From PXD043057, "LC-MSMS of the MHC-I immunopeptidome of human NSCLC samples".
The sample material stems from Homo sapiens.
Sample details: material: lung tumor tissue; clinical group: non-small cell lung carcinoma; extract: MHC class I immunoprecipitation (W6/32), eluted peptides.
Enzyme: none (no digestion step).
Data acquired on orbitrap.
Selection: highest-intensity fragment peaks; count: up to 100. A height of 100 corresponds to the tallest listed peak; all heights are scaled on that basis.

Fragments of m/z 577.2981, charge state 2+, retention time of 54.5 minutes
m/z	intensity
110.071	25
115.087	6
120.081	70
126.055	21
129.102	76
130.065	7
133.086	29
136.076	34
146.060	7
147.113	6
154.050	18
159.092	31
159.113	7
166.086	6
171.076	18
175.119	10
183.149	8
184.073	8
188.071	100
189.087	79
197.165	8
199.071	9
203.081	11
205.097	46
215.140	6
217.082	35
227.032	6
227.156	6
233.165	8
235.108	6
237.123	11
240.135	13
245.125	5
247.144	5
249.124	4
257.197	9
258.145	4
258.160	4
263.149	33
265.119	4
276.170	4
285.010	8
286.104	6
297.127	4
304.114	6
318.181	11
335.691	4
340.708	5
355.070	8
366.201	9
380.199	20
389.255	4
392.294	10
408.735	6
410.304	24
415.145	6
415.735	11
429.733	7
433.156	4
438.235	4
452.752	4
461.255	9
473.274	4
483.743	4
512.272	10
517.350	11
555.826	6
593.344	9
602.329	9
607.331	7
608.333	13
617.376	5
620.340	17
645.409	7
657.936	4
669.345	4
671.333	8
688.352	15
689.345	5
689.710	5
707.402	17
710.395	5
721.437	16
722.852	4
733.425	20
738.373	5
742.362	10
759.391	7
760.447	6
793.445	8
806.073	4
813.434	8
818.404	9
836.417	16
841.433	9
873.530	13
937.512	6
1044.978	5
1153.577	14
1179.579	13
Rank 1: SESEKKFLW
How sure: confident
Runners-up: nothing close
Calculated monoisotopic mass: 1152.5815 Da
Error: +0.1 ppm
Matched intensity: 30%
Bond coverage: 7 of 8
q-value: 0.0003
Protein match: Macrophage mannose receptor 1 (MRC1, P22897)
Position in protein: 840-848
Organism: Homo sapiens
Observed mass: 1152.582 Da
Residues whose order the peaks leave open: S1-E2
Peaks accounted for:
189.09 a2
120.08 immonium F
205.10 y1
217.08 b2
159.09 immonium W
836.42 b7
721.44 y5
517.35 internal-KKFL
318.18 y2
818.40 b7-H2O
593.34 y4
199.07 b2-H2O
671.33 b6-H2O
937.51 y7
415.15 b4-H2O
286.10 b3-H2O
304.11 b3
689.35 b6
389.26 internal-KFL
473.27 internal-SEKK
433.16 b4